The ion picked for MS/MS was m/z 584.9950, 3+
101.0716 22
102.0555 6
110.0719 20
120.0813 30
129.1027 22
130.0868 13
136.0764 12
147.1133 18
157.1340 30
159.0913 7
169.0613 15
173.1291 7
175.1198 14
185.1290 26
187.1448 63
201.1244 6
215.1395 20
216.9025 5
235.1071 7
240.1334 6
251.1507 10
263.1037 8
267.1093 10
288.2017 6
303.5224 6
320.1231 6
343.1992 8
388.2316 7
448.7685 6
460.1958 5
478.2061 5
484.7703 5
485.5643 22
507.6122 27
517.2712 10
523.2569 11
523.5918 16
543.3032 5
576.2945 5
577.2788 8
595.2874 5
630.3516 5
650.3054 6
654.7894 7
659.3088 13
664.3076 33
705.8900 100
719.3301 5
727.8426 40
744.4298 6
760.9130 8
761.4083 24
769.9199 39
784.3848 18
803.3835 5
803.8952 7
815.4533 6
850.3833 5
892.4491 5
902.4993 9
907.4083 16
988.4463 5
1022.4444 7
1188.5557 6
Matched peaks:
101.0716,Imm-Q
102.0555,Imm-E
175.1198,y1
187.1448,a2
215.1395,b2
343.1992,b3
388.2316,y4
517.2712,y5
543.3032,y10++
630.3516,y6
705.8900,y13++
760.9130,y14-H2O++
761.4083,y14-NH3++
769.9199,y14++
Leading candidate: TIQPLDREGILEAAAR (highly likely)
Chemical formula: C75H129N23O25
Precursor mass error: +5.8 ppm
Share of listed intensity explained: 36%
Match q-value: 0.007
From protein: Alpha-ketoacid dehydrogenase subunit beta (KB449_10445, A0ABT6THG0)
Observed mass: 1751.963 Da

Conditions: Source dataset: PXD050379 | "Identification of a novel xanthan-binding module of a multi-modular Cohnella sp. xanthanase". The sample was prepared from Cohnella sp. The sample: strain: 56 VKM B-36720; genome: JAZDQE000000000; material: culture supernatant (secretome); extract: in-gel tryptic digest. The digestion used trypsin. Which instrument and fragmentation? Q Exactive HF and HCD.